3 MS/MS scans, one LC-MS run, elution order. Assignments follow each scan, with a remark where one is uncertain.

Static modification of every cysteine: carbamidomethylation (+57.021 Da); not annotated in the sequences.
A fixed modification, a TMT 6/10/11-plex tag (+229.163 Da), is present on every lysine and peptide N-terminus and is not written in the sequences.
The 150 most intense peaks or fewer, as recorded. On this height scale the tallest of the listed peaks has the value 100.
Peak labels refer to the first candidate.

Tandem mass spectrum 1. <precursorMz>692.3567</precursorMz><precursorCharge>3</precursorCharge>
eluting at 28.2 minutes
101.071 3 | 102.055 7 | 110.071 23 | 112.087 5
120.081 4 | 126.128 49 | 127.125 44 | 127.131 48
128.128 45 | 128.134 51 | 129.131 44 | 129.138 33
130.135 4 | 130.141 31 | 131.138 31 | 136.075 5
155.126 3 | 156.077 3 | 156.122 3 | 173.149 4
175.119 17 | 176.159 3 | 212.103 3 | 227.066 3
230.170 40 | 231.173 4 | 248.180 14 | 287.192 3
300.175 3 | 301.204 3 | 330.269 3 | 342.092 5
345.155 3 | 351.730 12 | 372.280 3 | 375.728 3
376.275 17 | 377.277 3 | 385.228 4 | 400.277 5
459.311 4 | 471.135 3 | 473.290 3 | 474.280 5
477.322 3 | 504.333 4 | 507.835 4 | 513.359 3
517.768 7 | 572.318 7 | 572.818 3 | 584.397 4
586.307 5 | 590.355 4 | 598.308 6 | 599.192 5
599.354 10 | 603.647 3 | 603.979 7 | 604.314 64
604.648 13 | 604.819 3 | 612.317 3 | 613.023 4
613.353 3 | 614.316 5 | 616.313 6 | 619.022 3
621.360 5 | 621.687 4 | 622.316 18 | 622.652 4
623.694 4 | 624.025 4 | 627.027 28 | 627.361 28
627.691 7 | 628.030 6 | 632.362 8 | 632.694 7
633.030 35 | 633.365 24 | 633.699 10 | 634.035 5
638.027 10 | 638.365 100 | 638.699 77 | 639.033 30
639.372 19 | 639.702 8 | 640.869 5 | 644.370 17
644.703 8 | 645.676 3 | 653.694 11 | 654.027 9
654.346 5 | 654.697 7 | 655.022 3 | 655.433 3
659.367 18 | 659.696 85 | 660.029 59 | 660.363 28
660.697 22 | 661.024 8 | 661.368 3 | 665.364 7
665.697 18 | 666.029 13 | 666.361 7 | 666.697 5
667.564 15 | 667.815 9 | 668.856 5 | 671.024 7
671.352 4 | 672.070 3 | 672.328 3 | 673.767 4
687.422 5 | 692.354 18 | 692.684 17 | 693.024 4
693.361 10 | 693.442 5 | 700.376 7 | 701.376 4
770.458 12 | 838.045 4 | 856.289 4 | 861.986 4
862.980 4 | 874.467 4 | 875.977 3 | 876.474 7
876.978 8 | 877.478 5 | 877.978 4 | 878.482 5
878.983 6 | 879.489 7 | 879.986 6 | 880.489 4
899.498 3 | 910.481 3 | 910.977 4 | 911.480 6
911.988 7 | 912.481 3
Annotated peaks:
y1 175.119
y4²⁺ 375.728
b1 287.192
b2 400.277
b3 513.359
b4 584.397
b5 655.433
b6 770.458
b7 899.498
y9-H3PO4²⁺ 604.314
a2 372.280
precursor-H3PO4³⁺ 659.696
precursor-CH4SO³⁺ 671.024
precursor³⁺ 692.354
immonium E 102.055
immonium R-NH3 112.087
whole tag 230.170
reporter ion 126.128
reporter ion 127.125
reporter ion 127.131
reporter ion 128.128
reporter ion 128.134
reporter ion 129.131
reporter ion 129.138
reporter ion 130.135
reporter ion 130.141
reporter ion 131.138
whole tag isotope 231.173
y9-H3PO4²⁺ isotope 604.819
precursor-H3PO4³⁺ isotope 660.029
precursor-H3PO4³⁺ 2nd isotope 660.363
precursor-H3PO4³⁺ 3rd isotope 660.697
precursor-CH4SO³⁺ isotope 671.352
precursor³⁺ isotope 692.684
precursor³⁺ 2nd isotope 693.024
Best candidate: GILAADES[+79.9663]TGTM[+15.9949]AKR [60%]; alternatively GILAADESTGT[+79.9663]M[+15.9949]AKR [25%]; alternatively GILAADEST[+79.9663]GTM[+15.9949]AKR [10%]
Too few site-determining ions to place the modification firmly.

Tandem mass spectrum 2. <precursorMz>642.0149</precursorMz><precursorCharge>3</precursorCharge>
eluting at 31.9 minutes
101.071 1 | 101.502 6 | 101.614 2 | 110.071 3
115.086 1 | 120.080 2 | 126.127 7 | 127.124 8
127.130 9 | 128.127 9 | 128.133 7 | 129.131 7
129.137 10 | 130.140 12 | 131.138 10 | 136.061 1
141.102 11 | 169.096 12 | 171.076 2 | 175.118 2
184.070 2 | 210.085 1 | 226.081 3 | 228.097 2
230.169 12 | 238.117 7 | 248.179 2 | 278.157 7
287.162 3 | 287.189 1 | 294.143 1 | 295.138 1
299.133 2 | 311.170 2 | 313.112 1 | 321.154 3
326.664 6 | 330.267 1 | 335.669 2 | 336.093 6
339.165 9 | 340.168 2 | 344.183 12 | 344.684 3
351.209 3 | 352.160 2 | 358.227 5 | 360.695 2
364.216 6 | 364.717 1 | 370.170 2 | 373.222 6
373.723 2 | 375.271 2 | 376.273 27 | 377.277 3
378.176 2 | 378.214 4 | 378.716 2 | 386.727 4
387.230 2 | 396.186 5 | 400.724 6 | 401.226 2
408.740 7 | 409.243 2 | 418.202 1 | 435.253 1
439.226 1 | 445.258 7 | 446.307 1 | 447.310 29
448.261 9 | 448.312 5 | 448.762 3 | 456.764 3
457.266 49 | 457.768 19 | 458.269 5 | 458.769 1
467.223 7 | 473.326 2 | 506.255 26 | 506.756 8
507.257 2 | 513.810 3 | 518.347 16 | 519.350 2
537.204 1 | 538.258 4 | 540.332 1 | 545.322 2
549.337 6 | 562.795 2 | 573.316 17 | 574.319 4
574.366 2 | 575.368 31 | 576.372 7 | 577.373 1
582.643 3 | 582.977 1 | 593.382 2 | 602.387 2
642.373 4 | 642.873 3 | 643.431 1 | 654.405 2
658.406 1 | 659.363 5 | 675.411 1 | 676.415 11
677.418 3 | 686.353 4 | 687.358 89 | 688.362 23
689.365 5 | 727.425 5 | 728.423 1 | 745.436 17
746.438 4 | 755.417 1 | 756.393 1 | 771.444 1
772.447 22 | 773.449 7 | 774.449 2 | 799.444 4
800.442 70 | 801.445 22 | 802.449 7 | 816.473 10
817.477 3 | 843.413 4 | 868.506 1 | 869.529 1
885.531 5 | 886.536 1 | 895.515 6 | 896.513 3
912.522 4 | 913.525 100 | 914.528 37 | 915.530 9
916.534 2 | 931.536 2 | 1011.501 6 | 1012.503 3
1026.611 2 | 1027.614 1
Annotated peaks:
y1 376.273
y2 447.310
y3 518.347
y4 575.368
y5 676.415
y6 843.413
y8 1011.501
y8²⁺ 506.255
y9²⁺ 562.795
b1 287.189
b2 358.227
b3 445.258
b4 573.316
b5 687.358
b6 800.442
b7 913.525
y5-H2O 658.406
y6-H3PO4 745.436
y6-H3PO4²⁺ 373.222
y7-H3PO4 816.473
y7-H3PO4²⁺ 408.740
y8-H3PO4²⁺ 457.266
y9-H3PO4 1026.611
y9-H3PO4²⁺ 513.810
b7-H2O 895.515
a4 545.322
a5 659.363
a6 772.447
a7 885.531
int(PA-CO) 141.102
int(PA) 169.096
int(PAS[+79.9663]) 336.093
immonium Q 101.071
whole tag 230.169
reporter ion 126.127
reporter ion 127.124
reporter ion 127.130
reporter ion 128.127
reporter ion 128.133
reporter ion 129.131
reporter ion 129.137
reporter ion 130.140
reporter ion 131.138
y6-H3PO4²⁺ isotope 373.723
y1 isotope 377.277
y7-H3PO4²⁺ isotope 409.243
y2 isotope 448.312
y8-H3PO4²⁺ isotope 457.768
y8-H3PO4²⁺ 2nd isotope 458.269
y8-H3PO4²⁺ 3rd isotope 458.769
y8²⁺ isotope 506.756
y8²⁺ 2nd isotope 507.257
y3 isotope 519.350
b4 isotope 574.319
y4 isotope 576.372
y4 2nd isotope 577.373
y5 isotope 677.418
b5 isotope 688.362
b5 2nd isotope 689.365
y6-H3PO4 isotope 746.438
a6 isotope 773.449
a6 2nd isotope 774.449
b6 isotope 801.445
b6 2nd isotope 802.449
y7-H3PO4 isotope 817.477
a7 isotope 886.536
b7-H2O isotope 896.513
b7 isotope 914.528
b7 2nd isotope 915.530
b7 3rd isotope 916.534
y8 isotope 1012.503
y9-H3PO4 isotope 1027.614
Best candidate: GASQNIIPAS[+79.9663]TGAAK [95%]

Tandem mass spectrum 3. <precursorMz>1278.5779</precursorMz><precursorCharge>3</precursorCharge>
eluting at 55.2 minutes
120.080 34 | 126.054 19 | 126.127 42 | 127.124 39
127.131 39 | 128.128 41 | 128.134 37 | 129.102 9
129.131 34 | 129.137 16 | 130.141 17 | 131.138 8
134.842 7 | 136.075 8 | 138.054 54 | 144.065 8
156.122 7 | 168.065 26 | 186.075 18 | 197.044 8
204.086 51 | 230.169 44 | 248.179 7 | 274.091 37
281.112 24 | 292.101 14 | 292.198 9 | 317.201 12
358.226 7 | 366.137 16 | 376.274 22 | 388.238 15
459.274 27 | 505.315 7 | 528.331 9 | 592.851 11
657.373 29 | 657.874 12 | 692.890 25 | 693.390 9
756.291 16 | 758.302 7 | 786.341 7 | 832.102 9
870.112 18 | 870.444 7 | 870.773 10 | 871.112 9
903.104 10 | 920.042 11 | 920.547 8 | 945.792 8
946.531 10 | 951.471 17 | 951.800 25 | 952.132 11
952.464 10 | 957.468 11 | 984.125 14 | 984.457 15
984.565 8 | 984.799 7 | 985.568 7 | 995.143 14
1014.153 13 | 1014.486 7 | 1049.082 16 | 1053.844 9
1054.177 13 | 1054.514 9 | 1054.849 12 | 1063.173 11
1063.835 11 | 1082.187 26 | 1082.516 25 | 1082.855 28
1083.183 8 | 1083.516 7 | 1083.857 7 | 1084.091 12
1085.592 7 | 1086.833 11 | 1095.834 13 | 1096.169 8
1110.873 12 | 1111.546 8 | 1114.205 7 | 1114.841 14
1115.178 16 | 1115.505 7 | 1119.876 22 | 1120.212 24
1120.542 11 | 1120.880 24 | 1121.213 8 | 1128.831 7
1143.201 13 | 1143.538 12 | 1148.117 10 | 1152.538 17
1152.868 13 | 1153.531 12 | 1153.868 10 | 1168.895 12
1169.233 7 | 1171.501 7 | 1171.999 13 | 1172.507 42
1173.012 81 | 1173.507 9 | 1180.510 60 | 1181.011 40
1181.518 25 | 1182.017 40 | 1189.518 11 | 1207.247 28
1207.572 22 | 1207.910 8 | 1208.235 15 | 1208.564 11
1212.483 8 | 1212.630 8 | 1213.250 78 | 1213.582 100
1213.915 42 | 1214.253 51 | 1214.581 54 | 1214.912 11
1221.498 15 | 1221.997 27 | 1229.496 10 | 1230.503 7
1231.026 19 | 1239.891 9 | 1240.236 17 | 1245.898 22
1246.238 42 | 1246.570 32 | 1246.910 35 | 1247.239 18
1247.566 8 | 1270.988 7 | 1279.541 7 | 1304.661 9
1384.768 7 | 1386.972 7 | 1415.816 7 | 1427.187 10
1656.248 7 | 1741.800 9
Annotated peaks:
y2 281.112
y7 786.341
b1 317.201
b2 388.238
b3 459.274
b7²⁺ 528.331
b8²⁺ 592.851
b9²⁺ 657.373
b10 1384.768
b10²⁺ 692.890
b12²⁺ 920.042
b13²⁺ 984.565
b14²⁺ 1049.082
b16-H3PO4²⁺ 1148.117
b17-H3PO4²⁺ 1212.630
precursor-H3PO4³⁺ 1245.898
immonium F 120.080
whole tag 230.169
reporter ion 126.127
reporter ion 127.124
reporter ion 127.131
reporter ion 128.128
reporter ion 128.134
reporter ion 129.131
reporter ion 129.137
reporter ion 130.141
reporter ion 131.138
b9²⁺ isotope 657.874
b10²⁺ isotope 693.390
b12²⁺ isotope 920.547
precursor-H3PO4³⁺ isotope 1246.238
precursor-H3PO4³⁺ 2nd isotope 1246.570
precursor-H3PO4³⁺ 3rd isotope 1246.910
Best candidate: SAAPAAKEEAPKEES[+79.9663]EES[+79.9663]DEDMGFGLFD [99%]

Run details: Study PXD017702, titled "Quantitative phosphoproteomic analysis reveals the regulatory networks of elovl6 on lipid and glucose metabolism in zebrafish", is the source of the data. Sampled organism(s): Danio rerio. The study asks how loss of the fatty acid elongase elovl6 rewires lipid and glucose metabolism in zebrafish liver. Livers of wild-type and elovl6 knockout fish (three fish pooled per sample, three samples per genotype) were analysed by transcriptomics, TMT proteomics and TMT phosphoproteomics. These runs are high-pH fractions of one TMT-labelled, phosphopeptide-enriched pool holding both genotypes. Digestion enzyme: trypsin. Data were collected with HCD fragmentation on Q Exactive Plus.